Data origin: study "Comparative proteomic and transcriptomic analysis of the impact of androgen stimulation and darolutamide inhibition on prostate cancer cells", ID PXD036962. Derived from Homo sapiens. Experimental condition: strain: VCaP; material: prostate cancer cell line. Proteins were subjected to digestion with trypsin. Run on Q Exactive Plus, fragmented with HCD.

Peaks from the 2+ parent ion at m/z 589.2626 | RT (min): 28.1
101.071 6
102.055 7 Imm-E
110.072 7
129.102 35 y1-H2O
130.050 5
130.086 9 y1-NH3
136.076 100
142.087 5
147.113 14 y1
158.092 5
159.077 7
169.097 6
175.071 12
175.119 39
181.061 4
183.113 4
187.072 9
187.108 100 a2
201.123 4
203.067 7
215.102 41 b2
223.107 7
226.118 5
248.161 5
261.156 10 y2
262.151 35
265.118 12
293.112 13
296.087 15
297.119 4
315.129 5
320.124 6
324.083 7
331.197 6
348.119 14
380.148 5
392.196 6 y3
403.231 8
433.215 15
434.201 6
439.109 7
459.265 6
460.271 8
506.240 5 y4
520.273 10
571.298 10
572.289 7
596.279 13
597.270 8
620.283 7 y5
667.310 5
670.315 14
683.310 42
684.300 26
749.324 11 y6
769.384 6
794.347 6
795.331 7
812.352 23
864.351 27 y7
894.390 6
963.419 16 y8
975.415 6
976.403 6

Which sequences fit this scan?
{"DVVDENNMNK": "99%"}
Likely interfering peptide: DSYESYGNSR [z=2] - y1 175.119, b2 203.067, y2 262.151, y4 433.215, y5 596.279, y6 683.310, y7 812.352, y8 975.415